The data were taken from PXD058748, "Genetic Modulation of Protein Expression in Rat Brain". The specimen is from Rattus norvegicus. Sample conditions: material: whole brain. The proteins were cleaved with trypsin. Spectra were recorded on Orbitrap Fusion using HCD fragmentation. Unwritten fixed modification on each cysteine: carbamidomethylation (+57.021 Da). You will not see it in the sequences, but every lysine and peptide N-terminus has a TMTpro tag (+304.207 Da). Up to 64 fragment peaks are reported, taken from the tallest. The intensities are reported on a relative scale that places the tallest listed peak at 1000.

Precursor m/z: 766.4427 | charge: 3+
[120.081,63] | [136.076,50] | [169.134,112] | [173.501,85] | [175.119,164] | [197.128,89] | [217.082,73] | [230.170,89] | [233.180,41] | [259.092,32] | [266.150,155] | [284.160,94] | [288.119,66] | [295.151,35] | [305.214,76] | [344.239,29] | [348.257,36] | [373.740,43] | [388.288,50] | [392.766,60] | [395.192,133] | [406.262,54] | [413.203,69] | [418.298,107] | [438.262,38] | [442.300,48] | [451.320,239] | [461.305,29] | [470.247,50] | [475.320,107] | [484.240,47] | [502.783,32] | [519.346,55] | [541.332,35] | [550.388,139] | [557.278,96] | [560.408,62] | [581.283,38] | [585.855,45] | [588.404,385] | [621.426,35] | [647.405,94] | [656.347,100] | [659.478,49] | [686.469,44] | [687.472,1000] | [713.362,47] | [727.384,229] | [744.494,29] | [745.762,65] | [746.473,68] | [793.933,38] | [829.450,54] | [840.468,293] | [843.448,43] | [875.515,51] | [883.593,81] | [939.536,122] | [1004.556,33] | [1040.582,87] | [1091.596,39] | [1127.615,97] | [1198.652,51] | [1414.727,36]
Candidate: LGLVPVSEASTVIAVSSAHR (confident)
Modifications: only the fixed ones
Bonds covered: 15 of 19
Measured neutral mass: 2296.306 Da
Residues the ladder does not order: P5-V6, S7-E8, S17-H19
Ions assigned:
b4: 687.472
b3: 588.404
y8: 840.468
y7: 727.384
y1: 175.119
internal-PVS-H2O: 266.150
y9: 939.536
internal-VP-CO: 169.134
b2: 475.320
b1: 418.298
y6: 656.347
y11: 1127.615
y5: 557.278
internal-PVS: 284.160
internal-VP: 197.128
y10: 1040.582
b6: 883.593
cleaved tag: 305.214
internal-SE: 217.082
internal-PVSE: 413.203
internal-SEA: 288.119
a3: 560.408
y12: 1198.652
y4: 470.247
a4: 659.478
internal-PVSEA: 484.240
y14: 1414.727
y2-NH3: 295.151